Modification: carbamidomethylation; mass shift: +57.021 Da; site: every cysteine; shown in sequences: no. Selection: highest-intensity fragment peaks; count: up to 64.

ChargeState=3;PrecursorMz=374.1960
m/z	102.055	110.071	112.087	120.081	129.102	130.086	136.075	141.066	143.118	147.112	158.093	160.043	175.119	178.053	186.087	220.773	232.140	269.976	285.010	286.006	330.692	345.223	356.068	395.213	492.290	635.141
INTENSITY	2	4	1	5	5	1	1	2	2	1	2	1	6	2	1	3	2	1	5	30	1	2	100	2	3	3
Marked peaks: y1 (175.12), F immonium (120.08), y4 (492.29), y2 (232.14), y3 (345.22), a2 (158.09), E immonium (102.06), b2 (186.09), R-NH3 immonium (112.09)
Proposed peptide: ANAEDKFLGR (good)
Mods: none; Elemental formula: C48H77N15O16; Error: -1.0 ppm; Backbone bonds with an ion: 5 of 9; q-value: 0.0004; Neutral mass: 1119.566 Da; Residues the ladder does not order: A1-N2, A3-K6

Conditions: Digestion: trypsin. MS instrument: Orbitrap Fusion. Processing: isotope clusters collapsed and converted to charge 1; other peaks left as measured.